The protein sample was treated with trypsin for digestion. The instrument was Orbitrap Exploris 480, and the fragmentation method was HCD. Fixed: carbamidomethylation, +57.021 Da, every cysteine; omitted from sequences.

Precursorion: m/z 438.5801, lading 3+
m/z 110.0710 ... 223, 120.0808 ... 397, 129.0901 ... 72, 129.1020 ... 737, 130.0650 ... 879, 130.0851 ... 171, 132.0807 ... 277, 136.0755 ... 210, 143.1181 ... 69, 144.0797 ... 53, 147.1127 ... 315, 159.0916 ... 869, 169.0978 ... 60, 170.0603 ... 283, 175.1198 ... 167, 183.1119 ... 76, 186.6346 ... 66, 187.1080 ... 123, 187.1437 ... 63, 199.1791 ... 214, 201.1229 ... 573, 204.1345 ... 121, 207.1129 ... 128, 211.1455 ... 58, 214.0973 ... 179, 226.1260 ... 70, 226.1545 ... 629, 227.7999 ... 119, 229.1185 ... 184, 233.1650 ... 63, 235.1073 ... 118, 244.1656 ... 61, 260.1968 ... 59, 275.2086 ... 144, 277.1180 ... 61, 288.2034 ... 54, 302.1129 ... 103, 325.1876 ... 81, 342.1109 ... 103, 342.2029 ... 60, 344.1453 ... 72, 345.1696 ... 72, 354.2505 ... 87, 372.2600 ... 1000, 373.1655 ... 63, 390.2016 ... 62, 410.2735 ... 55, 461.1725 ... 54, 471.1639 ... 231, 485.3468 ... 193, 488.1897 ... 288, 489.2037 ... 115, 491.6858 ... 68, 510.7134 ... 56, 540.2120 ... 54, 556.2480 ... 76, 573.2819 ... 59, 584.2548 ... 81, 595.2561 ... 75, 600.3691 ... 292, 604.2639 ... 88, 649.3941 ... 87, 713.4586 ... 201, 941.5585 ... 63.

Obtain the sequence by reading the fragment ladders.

Precursor m/z 438.5801 at 3+ works out to 1312.718 Da neutral mass.

y ions in order from the C-terminus, measured from water plus a proton (19.018):
y1 147.1127: +128.0949 = K
y2 275.2086: +128.0959 = K
y3 372.2600: +97.0514 = P
y4 485.3468: +113.0868 = L/I
y5 600.3691: +115.0223 = D
y6 713.4586: +113.0895 = L/I
y8 941.5585: +228.0999 = a gap, perhaps D + L/I, or E + V, or M + P, or N + N
End of the y ladder to MH+: 372.17 = possibly W + W

Stepping through the b ions from the N-terminus, beginning from a proton (1.007):
b2 373.1655: +372.1582 = possibly W + W
b3 488.1897: +115.0242 = D

Between the cleavages of b 488.1897 and y 713.4586, by the precursor mass: 113.08 = L/I

Together the steps give <gap 372.1582>DLLDLPKK, with each open stretch written as its mass. L stands for leucine or isoleucine, which have the same mass.

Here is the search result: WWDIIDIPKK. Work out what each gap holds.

372.1582: WW, 372.159 by calculation
Whole peptide: calculated 1312.718 Da, measured 1312.718.

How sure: high, 99%
Ions assigned: [(129.1020, "y1-H2O"), (130.0851, "y1-NH3"), (147.1127, "y1"), (159.0916, "immonium W"), (186.6346, "y3++"), (275.2086, "y2"), (342.2029, "DII internal"), (345.1696, "a2"), (354.2505, "y3-H2O"), (372.2600, "y3"), (373.1655, "b2"), (485.3468, "y4"), (488.1897, "b3"), (600.3691, "y5"), (713.4586, "y6"), (941.5585, "y8")]